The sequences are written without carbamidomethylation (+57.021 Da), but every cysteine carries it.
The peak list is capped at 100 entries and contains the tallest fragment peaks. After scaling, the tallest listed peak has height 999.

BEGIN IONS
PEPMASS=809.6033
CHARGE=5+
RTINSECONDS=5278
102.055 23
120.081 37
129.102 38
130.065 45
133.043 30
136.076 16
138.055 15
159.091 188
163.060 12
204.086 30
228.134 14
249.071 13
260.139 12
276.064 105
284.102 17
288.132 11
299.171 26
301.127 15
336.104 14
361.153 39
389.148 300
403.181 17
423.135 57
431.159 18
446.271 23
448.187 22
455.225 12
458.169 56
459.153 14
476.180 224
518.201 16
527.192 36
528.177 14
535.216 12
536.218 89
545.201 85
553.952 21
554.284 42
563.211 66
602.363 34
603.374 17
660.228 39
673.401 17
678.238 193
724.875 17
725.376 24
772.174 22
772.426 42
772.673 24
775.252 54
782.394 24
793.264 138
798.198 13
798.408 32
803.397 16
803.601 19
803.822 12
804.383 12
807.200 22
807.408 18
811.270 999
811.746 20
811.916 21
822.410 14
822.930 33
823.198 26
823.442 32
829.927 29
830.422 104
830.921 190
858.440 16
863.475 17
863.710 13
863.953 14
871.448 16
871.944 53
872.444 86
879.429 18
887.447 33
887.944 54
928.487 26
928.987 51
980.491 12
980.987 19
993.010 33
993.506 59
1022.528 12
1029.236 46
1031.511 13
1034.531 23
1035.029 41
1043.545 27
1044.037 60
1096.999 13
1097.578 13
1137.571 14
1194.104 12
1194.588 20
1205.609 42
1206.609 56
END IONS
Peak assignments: 446.271 [y4], 602.363 [y6], 673.401 [y7], 1205.609 [y11], 829.927 [y15²⁺], 228.134 [b2], 299.171 [b3], 798.408 [b15²⁺], 871.944 [b16²⁺], 928.487 [b17²⁺], 993.010 [b18²⁺], 1043.545 [b19²⁺], 1034.531 [b19-H2O²⁺], 1035.029 [b19-NH3²⁺], 102.055 [imm(E)], 120.081 [imm(F)], 133.043 [imm(C(cam))], 159.091 [imm(W)], 872.444 [b16²⁺+i], 928.987 [b17²⁺+i], 993.506 [b18²⁺+i], 1044.037 [b19²⁺+i], 1206.609 [y11+i]
Leading candidate: LNALKPDN(deam)RIESEGGFIETWNPNNKPFQCAGVALSR [65%]; LNALKPDNRIESEGGFIETWNPNN(deam)KPFQCAGVALSR [5%]; something else [30%]
Localization is not certain.
Precursor neutral mass: 4042.980 Da

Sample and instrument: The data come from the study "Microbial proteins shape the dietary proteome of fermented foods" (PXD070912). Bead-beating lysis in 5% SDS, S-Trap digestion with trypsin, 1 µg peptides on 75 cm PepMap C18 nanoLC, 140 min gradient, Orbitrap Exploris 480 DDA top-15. Recorded for this sample: material: tempeh; extract: SDS lysate, S-Trap tryptic peptides. Protein digestion was performed with trypsin. Measured on Orbitrap Exploris 480 (HCD).